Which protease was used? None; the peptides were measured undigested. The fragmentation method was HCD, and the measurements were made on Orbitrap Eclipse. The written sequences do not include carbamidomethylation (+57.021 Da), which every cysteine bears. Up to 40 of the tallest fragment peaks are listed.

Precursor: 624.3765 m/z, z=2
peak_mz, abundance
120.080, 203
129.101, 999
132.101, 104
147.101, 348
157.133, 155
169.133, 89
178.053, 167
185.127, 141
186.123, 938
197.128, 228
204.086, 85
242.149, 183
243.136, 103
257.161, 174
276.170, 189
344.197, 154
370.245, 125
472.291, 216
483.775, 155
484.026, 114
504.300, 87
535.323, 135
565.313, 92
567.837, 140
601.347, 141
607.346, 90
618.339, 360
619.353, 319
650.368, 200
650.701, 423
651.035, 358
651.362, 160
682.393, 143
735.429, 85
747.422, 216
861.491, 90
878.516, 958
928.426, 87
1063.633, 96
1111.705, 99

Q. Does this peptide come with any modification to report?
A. Negative.

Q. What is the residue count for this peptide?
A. A total of 11 residues.

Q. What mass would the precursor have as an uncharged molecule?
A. Take the m/z, subtract 1.00728, multiply what remains by 2, and you get 1246.738 Da.

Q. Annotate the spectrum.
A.
ion	m/z
y1 +L	132.101
y4 +KFQ	535.323
y5 +F	682.393
y7 +PV	878.516
y9 +GK	1063.633
y10 2+ +A	567.837
b2 +LA	185.127
b3 +G	242.149
b4 +K	370.245
y2-NH3	243.136
y7-NH3	861.491
a2	157.133
AGK internal	257.161
PVF internal	344.197
KPVF internal	472.291
PVFKFQ internal	747.422
immonium F	120.080

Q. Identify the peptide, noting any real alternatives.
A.
* LAGKPVFKFQL (99%)

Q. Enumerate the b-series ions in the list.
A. b2, b3 and b4.

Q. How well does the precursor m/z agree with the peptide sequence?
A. The expected m/z is 624.3792, making the error -4.3 ppm.

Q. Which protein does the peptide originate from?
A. Secretoglobin family 1D member 1 (SCGB1D1, O95968), residues 36 to 46.